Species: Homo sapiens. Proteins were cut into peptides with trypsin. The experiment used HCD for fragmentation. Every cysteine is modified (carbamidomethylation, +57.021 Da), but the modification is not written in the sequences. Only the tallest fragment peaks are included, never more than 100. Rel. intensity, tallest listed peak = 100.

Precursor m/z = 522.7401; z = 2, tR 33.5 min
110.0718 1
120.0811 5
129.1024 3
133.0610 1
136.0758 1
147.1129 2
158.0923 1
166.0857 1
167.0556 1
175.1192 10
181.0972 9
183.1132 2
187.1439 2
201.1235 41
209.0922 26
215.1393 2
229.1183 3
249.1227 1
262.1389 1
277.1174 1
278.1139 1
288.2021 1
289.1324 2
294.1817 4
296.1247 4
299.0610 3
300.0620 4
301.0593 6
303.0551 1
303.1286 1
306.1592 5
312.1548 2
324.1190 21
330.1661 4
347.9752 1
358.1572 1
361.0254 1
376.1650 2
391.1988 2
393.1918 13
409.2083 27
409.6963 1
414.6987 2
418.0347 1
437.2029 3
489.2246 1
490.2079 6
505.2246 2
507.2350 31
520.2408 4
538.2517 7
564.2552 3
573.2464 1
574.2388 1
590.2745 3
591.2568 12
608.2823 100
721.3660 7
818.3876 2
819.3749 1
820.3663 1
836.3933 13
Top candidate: [-17.0265]-QPDITNSMR
ID confidence: 0.99
Lower-ranked matches: none
Mods: cyclisation to pyroglutamate on the N-terminus; Monoisotopic mass: 1043.4706 Da; Matched intensity: 86%; Bonds covered: 7 of 8; Protein: Cyclin-A2 (CCNA2, P20248); Organism: Homo sapiens; Observed mass: 1043.466 Da; Residues whose order the peaks leave open: Q1-P2
Ion assignments: 608.2823 y5; 201.1235 internal DI-28; 507.2350 y4; 409.2083 a4; 209.0922 b2; 324.1190 b3; 393.1918 y3; 836.3933 y7; 591.2568 y5-17; 175.1192 y1; 181.0972 a2; 538.2517 b5; 721.3660 y6; 490.2079 y4-17; 306.1592 y2; 330.1661 internal DIT; 520.2408 b5-18; 296.1247 a3; 590.2745 y5-18; 229.1183 internal DI; 437.2029 b4; 312.1548 internal DIT-18; 215.1393 internal IT; 187.1439 internal IT-28; 289.1324 y2-17; 818.3876 y7-18; 376.1650 y3-17; 489.2246 y4-18; 158.0923 y1-17; 409.6963 y7-18(2+); 303.1286 internal TNS